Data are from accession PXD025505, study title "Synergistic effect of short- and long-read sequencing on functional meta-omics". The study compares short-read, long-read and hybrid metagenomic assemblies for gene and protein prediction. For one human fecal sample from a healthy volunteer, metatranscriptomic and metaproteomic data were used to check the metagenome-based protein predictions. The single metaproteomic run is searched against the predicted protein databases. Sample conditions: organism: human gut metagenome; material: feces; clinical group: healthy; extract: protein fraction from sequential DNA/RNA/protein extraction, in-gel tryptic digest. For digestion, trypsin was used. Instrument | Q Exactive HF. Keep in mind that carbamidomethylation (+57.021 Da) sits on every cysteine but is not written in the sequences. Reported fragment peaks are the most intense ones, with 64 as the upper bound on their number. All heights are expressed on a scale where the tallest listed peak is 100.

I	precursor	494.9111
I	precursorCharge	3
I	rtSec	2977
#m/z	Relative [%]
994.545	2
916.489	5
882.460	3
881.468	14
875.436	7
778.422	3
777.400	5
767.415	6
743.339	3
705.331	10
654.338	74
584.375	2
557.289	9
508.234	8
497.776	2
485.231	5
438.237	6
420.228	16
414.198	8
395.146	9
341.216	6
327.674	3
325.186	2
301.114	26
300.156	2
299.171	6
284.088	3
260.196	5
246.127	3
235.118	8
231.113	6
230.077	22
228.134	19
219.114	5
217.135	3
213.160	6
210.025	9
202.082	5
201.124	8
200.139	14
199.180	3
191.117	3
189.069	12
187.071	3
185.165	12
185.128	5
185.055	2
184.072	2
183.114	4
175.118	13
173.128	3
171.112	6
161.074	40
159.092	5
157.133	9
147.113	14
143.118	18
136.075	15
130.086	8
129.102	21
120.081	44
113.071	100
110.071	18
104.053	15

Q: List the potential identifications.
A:
1. GMNDALNIPHCIK (prob. 99%)

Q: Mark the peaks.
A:
immonium M	104.053
immonium H	110.071
y1-H2O	129.102
y1-NH3	130.086
y1	147.113
a2	161.074
b2	189.069
y2	260.196
internal-ALN	299.171
internal-DAL	300.156
internal-NDA	301.114
internal-NIP	325.186
y5^2	327.674
internal-LNI	341.216
internal-PHC	395.146
internal-NDAL	414.198
y3	420.228
y8^2	497.776
internal-IPHC	508.234
y4	557.289
y5	654.338
y6	767.415
y7	881.468
y8	994.545

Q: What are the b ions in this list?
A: b2.

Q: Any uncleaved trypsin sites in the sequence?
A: Missed sites: 0.

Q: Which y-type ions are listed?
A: y1, y2, y3, y4, y5, y6, y7 and y8.

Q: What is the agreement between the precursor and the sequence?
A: Error in ppm: -0.3 (calculated m/z 494.9112).